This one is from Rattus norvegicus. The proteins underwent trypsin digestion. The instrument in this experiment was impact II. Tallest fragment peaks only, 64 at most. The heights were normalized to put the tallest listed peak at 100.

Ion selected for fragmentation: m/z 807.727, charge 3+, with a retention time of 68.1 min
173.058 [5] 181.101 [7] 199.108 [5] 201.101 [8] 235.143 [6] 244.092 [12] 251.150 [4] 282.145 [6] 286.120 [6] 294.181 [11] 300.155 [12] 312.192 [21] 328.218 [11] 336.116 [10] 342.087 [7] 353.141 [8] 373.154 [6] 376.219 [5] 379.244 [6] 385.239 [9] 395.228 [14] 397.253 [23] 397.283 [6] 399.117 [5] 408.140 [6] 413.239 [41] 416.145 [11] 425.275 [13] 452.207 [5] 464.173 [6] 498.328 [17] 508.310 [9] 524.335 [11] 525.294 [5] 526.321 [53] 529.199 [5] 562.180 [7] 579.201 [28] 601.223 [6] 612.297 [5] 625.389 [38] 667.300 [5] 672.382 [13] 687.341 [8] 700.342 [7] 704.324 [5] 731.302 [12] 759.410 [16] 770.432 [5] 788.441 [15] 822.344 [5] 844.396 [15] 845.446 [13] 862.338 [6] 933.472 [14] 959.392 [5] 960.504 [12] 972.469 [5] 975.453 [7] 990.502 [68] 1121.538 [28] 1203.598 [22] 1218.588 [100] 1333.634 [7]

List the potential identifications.
- TPTLIVYGDQDPMGSSSFQHLK (95%)

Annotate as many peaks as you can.
  1218.588 y11
  990.502 y9
  526.321 b5
  413.239 b4
  625.389 b6
  1121.538 y10
  397.253 y3
  1203.598 b11
  312.192 internal-PTL
  498.328 a5
  759.410 y6
  788.441 b7
  395.228 b4-H2O
  933.472 y8
  672.382 y5
  425.275 internal-PTLI
  960.504 b9
  244.092 internal-DQ
  300.155 b3
  294.181 internal-PTL-H2O
  336.116 internal-YGD
  508.310 b5-H2O
  181.101 b2-H2O
  1333.634 y12
  282.145 b3-H2O
  286.120 internal-PMG
  373.154 internal-PMGS
  379.244 y3-H2O
  464.173 internal-YGDQ
  770.432 b7-H2O
  376.219 internal-IVY
  199.108 b2
  251.150 internal-HL

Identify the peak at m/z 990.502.
Peak m/z 990.502 -> y9: the last 9 residues (GSSSFQHLK), charge 1+.

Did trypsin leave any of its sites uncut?
No, none.

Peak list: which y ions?
y3, y5, y6, y8, y9, y10, y11 and y12.

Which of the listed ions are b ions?
b2, b3, b4, b5, b6, b7, b9 and b11.